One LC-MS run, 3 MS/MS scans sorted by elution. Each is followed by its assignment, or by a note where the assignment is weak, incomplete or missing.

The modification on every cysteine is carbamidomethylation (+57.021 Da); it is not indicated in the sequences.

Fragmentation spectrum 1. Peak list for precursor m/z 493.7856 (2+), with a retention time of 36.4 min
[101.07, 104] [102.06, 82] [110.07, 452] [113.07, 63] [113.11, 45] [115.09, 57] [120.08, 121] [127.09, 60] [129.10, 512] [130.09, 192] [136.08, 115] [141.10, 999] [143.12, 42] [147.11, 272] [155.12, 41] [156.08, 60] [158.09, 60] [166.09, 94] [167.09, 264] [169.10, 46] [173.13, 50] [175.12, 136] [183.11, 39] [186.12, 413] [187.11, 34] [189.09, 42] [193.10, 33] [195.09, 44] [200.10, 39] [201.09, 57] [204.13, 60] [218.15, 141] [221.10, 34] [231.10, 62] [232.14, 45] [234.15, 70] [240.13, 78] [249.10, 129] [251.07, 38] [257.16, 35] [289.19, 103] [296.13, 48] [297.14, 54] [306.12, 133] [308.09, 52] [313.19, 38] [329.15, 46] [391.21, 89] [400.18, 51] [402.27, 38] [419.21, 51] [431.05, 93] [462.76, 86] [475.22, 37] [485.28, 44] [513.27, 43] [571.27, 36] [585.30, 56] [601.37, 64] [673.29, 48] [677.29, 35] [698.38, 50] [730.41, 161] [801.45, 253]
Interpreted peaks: 147.11 = y1; 218.15 = y2; 289.19 = y3; 402.27 = y4; 329.15 = b3; 585.30 = b5; 698.38 = b6; 129.10 = y1-H2O; 130.09 = y1-NH3; 101.07 = a1; 485.28 = p-NH3^2; 102.06 = E immonium
Likeliest peptide: QEAKQLAAK
Confidence: 70%
Next best: QKDLAAAAAK, 15%
Observed mass: 985.557 Da

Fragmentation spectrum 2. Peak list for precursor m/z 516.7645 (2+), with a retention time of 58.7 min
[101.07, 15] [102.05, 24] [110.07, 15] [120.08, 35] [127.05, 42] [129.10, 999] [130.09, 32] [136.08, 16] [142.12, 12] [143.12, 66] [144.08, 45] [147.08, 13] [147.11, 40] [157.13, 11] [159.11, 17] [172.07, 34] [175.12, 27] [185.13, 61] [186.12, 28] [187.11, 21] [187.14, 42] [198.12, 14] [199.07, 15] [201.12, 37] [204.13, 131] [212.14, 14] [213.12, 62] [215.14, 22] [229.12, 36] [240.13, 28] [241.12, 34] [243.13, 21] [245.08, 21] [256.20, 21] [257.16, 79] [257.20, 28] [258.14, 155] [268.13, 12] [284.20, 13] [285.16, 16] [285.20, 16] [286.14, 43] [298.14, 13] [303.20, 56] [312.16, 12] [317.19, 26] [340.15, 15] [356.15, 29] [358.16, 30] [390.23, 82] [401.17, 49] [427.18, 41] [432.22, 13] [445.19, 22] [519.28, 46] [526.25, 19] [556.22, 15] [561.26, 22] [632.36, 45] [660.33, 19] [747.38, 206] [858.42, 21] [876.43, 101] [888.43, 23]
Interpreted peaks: 147.11 = y1; 204.13 = y2; 519.28 = y5; 632.36 = y6; 401.17 = b4; 129.10 = y1-H2O; 130.09 = y1-NH3; 186.12 = y2-H2O; 187.11 = y2-NH3; 199.07 = b2-H2O; 102.05 = a1; 286.14 = a3
Likeliest peptide: [Acetyl]-SSPSLSDLGK
Confidence: 75%
Observed mass: 1031.514 Da

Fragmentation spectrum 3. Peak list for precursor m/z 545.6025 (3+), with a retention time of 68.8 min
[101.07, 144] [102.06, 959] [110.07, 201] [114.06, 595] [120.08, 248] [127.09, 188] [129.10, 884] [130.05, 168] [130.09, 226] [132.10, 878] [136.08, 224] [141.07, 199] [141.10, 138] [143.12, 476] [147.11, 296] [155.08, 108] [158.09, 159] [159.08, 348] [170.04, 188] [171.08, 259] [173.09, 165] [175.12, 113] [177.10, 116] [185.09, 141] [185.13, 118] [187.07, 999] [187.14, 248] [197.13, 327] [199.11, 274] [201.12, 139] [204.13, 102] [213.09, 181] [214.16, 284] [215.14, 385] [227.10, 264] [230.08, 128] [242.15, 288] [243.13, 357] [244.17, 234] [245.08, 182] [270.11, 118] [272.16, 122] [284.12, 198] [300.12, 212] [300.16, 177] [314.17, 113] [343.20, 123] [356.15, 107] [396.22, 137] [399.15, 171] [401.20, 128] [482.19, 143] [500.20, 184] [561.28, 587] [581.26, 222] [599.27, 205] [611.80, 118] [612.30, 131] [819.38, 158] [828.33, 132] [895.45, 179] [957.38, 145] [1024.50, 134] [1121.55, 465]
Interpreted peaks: 147.11 = y1; 895.45 = y7; 1024.50 = y8; 1121.55 = y9; 561.28 = y9^2; 611.80 = y10^2; 114.06 = b1; 171.08 = b2; 300.12 = b3; 129.10 = y1-H2O; 130.09 = y1-NH3; 300.16 = int. GEL; 356.15 = int. PEE; 401.20 = int. GELT; 101.07 = Q immonium; 102.06 = E immonium; 136.08 = Y immonium; 612.30 = y10^2 iso1
Likeliest peptide: [Acetyl]-AGELTPEEEAQYKK
Confidence: 99%
Mods: acetylation on the N-terminus; Observed mass: 1633.786 Da

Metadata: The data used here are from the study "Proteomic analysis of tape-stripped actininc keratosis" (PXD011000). The specimen is from Homo sapiens. Proteolysis: trypsin. Which instrument and fragmentation? Q Exactive and HCD.